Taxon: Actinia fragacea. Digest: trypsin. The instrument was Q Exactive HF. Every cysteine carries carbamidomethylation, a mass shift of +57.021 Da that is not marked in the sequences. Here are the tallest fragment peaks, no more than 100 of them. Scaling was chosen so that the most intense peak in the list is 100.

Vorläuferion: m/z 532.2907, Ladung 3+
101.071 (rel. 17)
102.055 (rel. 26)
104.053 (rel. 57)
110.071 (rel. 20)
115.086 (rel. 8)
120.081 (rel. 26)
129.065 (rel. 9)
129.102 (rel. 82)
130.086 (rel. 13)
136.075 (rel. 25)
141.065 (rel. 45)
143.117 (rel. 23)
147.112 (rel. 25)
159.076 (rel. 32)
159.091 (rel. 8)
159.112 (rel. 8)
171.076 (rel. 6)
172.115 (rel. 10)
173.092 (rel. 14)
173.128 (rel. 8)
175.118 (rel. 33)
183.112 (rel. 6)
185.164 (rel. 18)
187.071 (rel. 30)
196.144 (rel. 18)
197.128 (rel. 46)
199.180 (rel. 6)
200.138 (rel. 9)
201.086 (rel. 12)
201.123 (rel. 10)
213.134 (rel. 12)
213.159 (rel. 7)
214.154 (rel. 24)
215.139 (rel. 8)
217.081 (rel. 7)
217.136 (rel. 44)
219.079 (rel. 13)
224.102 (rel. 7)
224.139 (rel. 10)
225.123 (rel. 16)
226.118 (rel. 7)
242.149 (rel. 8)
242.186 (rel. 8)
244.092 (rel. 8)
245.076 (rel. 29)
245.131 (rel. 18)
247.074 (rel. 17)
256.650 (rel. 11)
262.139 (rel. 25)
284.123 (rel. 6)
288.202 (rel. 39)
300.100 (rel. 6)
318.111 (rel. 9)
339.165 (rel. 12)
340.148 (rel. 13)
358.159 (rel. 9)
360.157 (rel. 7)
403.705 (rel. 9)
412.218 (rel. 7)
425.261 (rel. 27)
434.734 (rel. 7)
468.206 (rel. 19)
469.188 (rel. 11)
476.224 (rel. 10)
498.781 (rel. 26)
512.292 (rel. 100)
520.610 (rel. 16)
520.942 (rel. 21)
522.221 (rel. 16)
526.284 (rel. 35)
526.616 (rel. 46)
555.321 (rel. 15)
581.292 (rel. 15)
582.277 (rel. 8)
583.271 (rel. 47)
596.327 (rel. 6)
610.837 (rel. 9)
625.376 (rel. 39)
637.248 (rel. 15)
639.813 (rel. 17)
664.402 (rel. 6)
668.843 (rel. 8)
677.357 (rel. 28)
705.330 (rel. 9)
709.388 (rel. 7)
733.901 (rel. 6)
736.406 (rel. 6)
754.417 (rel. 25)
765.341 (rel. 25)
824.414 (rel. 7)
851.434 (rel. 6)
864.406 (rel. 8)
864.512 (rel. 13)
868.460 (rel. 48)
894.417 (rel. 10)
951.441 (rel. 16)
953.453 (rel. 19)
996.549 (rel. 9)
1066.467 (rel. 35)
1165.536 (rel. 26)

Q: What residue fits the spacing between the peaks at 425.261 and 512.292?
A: That is a gap of 87.031, so it matches serine (S) (residue mass 87.032).

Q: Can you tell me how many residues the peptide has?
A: Its length is 13 residues.

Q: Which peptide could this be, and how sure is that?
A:
1. QLDELKNELSHLR - 99%

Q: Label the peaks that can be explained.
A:
* 101.071 = a1
* 102.055 = imm(E)
* 110.071 = imm(H)
* 173.128 = int. LS-CO
* 175.118 = y1
* 183.112 = int. LS-H2O
* 201.123 = int. LS
* 213.134 = y3 2+
* 214.154 = a2
* 217.081 = int. DE-CO
* 224.139 = b2-H2O
* 225.123 = b2-NH3
* 242.149 = b2
* 242.186 = int. LK
* 244.092 = int. NE
* 245.076 = int. DE
* 256.650 = y4 2+
* 288.202 = y2
* 339.165 = b3-H2O
* 340.148 = b3-NH3
* 358.159 = int. LDE
* 412.218 = b7-H2O 2+
* 425.261 = y3
* 434.734 = y7 2+
* 468.206 = b4-H2O
* 469.188 = b4-NH3
* 498.781 = y8 2+
* 512.292 = y4
* 526.284 = precursor-H2O 3+
* 526.616 = precursor-NH3 3+
* 555.321 = y9 2+
* 581.292 = b5-H2O
* 582.277 = b5-NH3
* 610.837 = y10-H2O 2+
* 625.376 = y5
* 668.843 = y11-NH3 2+
* 677.357 = y11 2+
* 709.388 = b6-H2O
* 733.901 = y12 2+
* 736.406 = y6-H2O
* 754.417 = y6
* 824.414 = b7-NH3
* 851.434 = y7-NH3
* 868.460 = y7
* 953.453 = b8-NH3
* 996.549 = y8
Further peaks fit a co-eluting peptide: ADMIVDSVKDMEDK [z=3] - y1 147.112, b2 187.071, y2 262.139, b3 318.111, y4 522.221, y5 637.248, y6 765.341, y7 864.406, y8 951.441, y9 1066.467, y10 1165.536